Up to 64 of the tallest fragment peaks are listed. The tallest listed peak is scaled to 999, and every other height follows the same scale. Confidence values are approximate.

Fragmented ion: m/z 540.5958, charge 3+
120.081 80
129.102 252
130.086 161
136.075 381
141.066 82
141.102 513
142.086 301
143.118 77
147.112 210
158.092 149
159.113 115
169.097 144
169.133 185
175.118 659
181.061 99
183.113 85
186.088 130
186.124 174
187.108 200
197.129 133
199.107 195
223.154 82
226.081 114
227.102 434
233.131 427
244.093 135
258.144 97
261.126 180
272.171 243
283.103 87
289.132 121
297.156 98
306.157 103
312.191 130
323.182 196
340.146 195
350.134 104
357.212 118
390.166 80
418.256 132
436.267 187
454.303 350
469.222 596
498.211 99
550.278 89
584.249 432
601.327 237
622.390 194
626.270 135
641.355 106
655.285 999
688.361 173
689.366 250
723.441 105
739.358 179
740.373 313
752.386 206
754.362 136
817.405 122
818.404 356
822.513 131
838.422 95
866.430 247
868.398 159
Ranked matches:
  K(cam)HIMGQNVADYMR (0.65)
  (cam)-KHIMGQNVADYMR (0.20)
  something else (0.15)
The site of the modification is ambiguous.
Source protein: Large ribosomal subunit protein uL18 (RPL5, P46777)
Annotation for the leading candidate:
ion	m/z
Y immonium	136.075
y1-NH3	158.092
y1	175.118
y2-NH3	289.132
y2	306.157
b2	323.182
int. ADY	350.134
b3-H2O	418.256
b3	436.267
y3	469.222
b4-NH3	550.278
y4	584.249
y5	655.285
b6	752.386
y6	754.362
b7	866.430
y7	868.398

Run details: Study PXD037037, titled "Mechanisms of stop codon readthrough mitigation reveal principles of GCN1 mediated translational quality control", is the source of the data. Species in the dataset: Caenorhabditis elegans and Homo sapiens. Digestion was done with trypsin. MS2 spectra: HCD, acquired on Q Exactive HF.